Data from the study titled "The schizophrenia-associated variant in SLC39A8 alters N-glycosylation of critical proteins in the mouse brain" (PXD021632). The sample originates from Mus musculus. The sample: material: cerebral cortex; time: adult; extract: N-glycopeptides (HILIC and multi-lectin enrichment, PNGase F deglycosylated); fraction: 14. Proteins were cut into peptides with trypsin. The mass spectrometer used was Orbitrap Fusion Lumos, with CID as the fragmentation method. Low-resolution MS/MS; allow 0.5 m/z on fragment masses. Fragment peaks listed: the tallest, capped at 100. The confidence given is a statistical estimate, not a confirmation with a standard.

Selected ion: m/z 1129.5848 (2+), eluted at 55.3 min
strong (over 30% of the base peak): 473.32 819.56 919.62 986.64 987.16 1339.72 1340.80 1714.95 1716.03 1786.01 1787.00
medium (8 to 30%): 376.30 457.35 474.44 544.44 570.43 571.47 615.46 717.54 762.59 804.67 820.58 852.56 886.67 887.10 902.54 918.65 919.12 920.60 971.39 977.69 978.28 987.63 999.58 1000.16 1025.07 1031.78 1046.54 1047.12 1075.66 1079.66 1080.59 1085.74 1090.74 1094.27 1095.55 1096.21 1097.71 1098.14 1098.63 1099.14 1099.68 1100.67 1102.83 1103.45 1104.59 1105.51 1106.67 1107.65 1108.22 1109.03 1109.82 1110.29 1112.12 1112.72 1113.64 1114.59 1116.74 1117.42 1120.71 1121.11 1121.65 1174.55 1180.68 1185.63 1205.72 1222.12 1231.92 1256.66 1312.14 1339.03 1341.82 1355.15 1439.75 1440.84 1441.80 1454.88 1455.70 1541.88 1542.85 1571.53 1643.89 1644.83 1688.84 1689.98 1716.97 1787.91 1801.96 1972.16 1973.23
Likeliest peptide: (tmt)-NIIFSN(deam)C(cam)TC(cam)VGFAAPK(tmt)
Match confidence: very high
Next best: n/a
Mods: a TMT 6/10/11-plex tag on the N-terminus, deamidation on N6, carbamidomethylation on C7, carbamidomethylation on C9 and a TMT 6/10/11-plex tag on K16; Elemental formula: C95[13C]8H162N22[15N]2O28S2; Calculated mass: 2257.1641 Da; Precursor error: -4.0 ppm; Matched intensity: 50%; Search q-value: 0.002; Organism: Mus musculus; Stretches of unproven order: N1-I2
Assignments: 376.30 = y1 | 473.32 = y2 | 544.44 = y3 | 615.46 = y4 | 762.59 = y5 | 819.56 = y6 | 918.65 = y7 | 1339.72 = y10 | 1454.88 = y11 | 1541.88 = y12 | 1688.84 = y13 | 1801.96 = y14 | 457.35 = b2 | 570.43 = b3 | 717.54 = b4 | 804.67 = b5 | 919.62 = b6 | 1079.66 = b7 | 1180.68 = b8 | 1340.80 = b9 | 1439.75 = b10 | 1643.89 = b12 | 1714.95 = b13 | 1786.01 = b14 | 902.54 = b6-NH3 | 1120.71 = parent-H2O 2+ | 474.44 = y2 M+1 | 571.47 = b3 M+1 | 820.58 = y6 M+1 | 920.60 = b6 M+1 | 1341.82 = b9 M+1 | 1440.84 = b10 M+1 | 1542.85 = y12 M+1 | 1644.83 = b12 M+1 | 1689.98 = y13 M+1 | 1716.03 = b13 M+1 | 1787.00 = b14 M+1